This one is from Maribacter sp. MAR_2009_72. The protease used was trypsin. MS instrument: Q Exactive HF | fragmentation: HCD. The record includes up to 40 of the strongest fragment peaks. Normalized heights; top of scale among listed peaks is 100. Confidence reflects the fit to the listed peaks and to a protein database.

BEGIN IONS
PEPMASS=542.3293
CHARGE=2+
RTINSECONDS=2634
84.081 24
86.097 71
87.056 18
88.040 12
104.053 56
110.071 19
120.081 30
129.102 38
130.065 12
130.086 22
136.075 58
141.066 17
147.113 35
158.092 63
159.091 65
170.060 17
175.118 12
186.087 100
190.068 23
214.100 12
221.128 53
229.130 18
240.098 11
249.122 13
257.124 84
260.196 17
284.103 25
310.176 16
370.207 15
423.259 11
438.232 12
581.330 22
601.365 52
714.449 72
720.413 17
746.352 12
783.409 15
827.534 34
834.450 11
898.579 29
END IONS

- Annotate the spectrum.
  84.081 = imm. K-NH3; 86.097 = imm. L/I; 87.056 = a1; 129.102 = y1-H2O; 130.086 = y1-NH3; 147.113 = y1; 158.092 = a2; 186.087 = b2; 229.130 = a3; 240.098 = b3-NH3; 257.124 = b3; 260.196 = y2; 370.207 = b4; 601.365 = y6; 714.449 = y7; 827.534 = y8; 898.579 = y9

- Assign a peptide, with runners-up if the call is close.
  NAAIIGNGILK
Estimated probability: 0.99

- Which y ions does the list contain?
  y1, y2, y6, y7, y8 and y9.

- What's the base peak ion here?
  m/z: 186.087 | Ion: b2 | Description: the first 2 residues (NA), charge 1+

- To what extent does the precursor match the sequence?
  Using the theoretical m/z of 542.3297, one obtains an error of -0.7 ppm.

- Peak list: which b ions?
  b2, b3 and b4.